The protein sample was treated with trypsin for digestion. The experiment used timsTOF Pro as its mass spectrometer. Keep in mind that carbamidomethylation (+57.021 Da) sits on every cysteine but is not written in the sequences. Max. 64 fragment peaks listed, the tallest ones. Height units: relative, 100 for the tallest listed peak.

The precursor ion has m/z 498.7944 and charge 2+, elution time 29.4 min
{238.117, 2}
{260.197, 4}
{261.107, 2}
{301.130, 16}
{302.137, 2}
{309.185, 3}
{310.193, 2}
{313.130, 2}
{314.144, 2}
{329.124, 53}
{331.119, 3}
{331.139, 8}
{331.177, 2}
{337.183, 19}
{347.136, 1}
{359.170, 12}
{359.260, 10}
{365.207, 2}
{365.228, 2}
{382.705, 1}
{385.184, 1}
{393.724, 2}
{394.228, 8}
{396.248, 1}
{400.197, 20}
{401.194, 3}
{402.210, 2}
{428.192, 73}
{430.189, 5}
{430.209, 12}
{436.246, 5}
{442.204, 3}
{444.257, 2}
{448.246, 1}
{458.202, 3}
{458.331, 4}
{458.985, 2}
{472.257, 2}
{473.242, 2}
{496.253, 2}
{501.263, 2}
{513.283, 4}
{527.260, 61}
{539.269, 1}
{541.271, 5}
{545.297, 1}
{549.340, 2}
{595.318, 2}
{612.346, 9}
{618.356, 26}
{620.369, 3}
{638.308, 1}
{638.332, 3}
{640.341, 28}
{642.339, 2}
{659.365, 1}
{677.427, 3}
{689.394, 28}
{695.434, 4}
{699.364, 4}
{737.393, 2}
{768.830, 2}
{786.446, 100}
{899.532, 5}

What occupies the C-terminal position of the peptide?
The residue is lysine (K).

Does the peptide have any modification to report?
None.

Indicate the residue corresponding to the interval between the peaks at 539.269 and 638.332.
That is a gap of 99.063, so it matches valine (V) (residue mass 99.068).

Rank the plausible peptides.
1) PIPACVVLK - very high, 99%

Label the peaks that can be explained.
260.197 (y2+) | 329.124 (int PAC) | 331.139 (int ACV) | 359.170 (int CVV) | 359.260 (y3+) | 393.724 (y7++) | 428.192 (int PACV) | 430.209 (int ACVV) | 442.204 (int IPAC) | 458.331 (y4+) | 472.257 (int CVVL) | 527.260 (int PACVV) | 539.269 (b5+) | 618.356 (y5+) | 638.332 (b6+) | 640.341 (int PACVVL) | 689.394 (y6+) | 737.393 (b7+) | 786.446 (y7+) | 899.532 (y8+)